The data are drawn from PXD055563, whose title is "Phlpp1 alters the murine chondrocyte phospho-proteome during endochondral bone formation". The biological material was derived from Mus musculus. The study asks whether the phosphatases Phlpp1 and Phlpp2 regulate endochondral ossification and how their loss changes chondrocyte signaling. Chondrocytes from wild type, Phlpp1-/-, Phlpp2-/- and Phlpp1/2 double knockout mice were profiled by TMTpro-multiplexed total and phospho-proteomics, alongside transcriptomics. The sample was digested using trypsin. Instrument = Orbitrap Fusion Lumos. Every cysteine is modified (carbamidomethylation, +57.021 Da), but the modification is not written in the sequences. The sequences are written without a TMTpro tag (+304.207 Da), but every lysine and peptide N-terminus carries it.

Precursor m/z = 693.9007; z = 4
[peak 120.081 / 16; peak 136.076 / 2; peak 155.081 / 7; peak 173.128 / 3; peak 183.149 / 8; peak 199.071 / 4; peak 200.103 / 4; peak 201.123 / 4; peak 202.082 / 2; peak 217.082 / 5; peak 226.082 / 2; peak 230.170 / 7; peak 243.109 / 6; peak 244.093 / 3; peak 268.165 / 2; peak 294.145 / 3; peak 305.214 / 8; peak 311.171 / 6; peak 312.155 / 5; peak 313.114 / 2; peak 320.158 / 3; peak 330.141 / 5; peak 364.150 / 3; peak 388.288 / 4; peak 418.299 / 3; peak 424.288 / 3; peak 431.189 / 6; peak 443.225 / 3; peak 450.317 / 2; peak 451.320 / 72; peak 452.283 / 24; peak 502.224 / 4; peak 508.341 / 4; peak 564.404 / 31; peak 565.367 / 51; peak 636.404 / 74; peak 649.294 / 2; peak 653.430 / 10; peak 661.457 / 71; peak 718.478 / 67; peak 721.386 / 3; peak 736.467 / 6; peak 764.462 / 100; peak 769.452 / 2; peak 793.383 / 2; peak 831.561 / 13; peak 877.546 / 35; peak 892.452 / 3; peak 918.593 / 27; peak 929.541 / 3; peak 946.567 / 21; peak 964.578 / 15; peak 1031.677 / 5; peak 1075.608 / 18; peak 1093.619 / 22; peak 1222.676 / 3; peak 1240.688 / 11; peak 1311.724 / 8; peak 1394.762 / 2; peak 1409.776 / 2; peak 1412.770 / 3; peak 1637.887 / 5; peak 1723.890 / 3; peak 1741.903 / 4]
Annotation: y1 = 451.320, y2 = 564.404, y3 = 661.457, y4 = 718.478, y5 = 831.561, y6 = 918.593, y7 = 1031.677, b1 = 452.283, b2 = 565.367, b3 = 636.404, b4 = 764.462, b5 = 877.546, b6 = 964.578, b7 = 1093.619, b8 = 1240.688, b9 = 1311.724, b10 = 1412.770, b13 = 1741.903, b6-H2O = 946.567, b7-H2O = 1075.608, b8-H2O = 1222.676, b10-H2O = 1394.762, b13-H2O = 1723.890, a1 = 424.288, a4 = 736.467, internal GP = 155.081, internal LS-CO = 173.128, internal SE-H2O = 199.071, internal AQ = 200.103, internal LS = 201.123, internal SN = 202.082, internal SE = 217.082, internal NQ = 243.109, internal LGP = 268.165, internal FAT = 320.158, internal SNQ = 330.141, internal SEF = 364.150, internal TSNQ = 431.189, internal SNQI = 443.225, F immonium = 120.081, whole tag = 305.214
Match: FLAQLSEFATSNQISLGPLK (confidence 0.99)
Modified residues: only the fixed ones | Chemical formula: C115[13C]14H208N26[15N]4O36 | Mass error: +0.7 ppm | Share of listed intensity explained: 90% | Observed mass: 2771.574 Da | Stretches of unproven order: S11-Q13